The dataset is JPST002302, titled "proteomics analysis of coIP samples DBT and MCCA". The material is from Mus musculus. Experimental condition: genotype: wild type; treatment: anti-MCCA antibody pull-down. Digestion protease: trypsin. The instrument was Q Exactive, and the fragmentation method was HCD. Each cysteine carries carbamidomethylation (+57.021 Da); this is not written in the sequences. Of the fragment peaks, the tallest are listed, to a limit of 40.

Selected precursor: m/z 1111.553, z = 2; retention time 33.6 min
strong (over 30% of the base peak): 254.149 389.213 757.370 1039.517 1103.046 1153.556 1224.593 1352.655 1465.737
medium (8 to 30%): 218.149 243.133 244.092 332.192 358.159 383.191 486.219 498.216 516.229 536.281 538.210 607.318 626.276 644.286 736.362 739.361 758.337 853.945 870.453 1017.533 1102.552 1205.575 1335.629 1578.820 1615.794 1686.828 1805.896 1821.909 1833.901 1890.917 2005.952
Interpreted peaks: -
ID: unidentified
Measured neutral mass: 2221.091 Da